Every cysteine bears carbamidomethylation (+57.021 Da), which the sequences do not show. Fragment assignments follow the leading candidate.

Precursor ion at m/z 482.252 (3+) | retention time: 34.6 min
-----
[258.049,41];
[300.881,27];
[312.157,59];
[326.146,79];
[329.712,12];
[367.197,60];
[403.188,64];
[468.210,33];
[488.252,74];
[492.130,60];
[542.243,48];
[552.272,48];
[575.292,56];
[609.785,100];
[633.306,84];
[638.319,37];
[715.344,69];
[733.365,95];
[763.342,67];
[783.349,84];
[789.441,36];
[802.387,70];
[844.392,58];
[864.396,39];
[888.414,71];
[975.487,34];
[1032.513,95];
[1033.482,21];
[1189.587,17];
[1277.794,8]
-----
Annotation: 367.197 -> y3; 488.252 -> y9++; 552.272 -> y11++; 575.292 -> y5; 609.785 -> y12++; 715.344 -> y7-H2O; 733.365 -> y7; 844.392 -> y8-H2O; 975.487 -> y9; 1032.513 -> y10
Candidate: LIDAGLETGHAYGK - 99%
Modifications: none
Molecular formula: C64H101N17O21
Bonds covered: 7 of 13
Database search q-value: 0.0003
Neutral mass: 1443.734 Da

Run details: enzyme=trypsin. Mass spectrometer used: timsTOF Pro.